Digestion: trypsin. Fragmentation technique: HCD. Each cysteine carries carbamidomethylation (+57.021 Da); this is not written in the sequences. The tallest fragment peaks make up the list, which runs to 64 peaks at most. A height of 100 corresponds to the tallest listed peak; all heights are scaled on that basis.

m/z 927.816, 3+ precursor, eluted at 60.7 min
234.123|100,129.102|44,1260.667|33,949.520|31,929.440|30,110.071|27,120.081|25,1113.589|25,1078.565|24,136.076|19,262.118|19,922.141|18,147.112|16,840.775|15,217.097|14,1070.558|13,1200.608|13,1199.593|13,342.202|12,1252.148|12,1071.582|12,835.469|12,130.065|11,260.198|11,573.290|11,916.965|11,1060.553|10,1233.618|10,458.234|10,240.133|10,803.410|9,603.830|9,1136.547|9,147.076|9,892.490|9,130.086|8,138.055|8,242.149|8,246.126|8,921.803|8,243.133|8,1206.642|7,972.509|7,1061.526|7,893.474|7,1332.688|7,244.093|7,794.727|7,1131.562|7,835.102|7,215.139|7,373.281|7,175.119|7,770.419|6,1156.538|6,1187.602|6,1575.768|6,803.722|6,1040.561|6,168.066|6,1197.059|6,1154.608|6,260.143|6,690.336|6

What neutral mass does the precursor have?
Using (m/z − 1.00728) × 3, the mass is 2780.426 Da.

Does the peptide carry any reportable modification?
None to report.

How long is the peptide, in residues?
24 residues in total.

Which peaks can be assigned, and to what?
110.07 imm H, 120.08 imm F, 129.10 y_1-H2O, 130.09 y_1-NH3, 136.08 imm Y, 147.11 y_1, 234.12 a_2, 244.09 internal NE, 260.20 y_2, 262.12 b_2, 373.28 y_3, 603.83 y_11(2+), 835.47 y_7, 840.78 y_22(3+), 892.49 y_8, 916.97 b_15(2+), 921.80 parent-H2O(3+), 922.14 parent-NH3(3+), 949.52 y_9, 1040.56 y_18(2+), 1060.55 y_10-H2O, 1061.53 y_10-NH3, 1070.56 b_9, 1078.57 y_10, 1136.55 b_20(2+), 1154.61 y_20(2+), 1206.64 y_11, 1233.62 b_10, 1252.15 y_22-NH3(2+), 1260.67 y_22(2+), 1332.69 b_11, 1575.77 b_13

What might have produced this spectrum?
NFPDLDRIVYVNEKEGGPNNHLLK
Reliability: very strong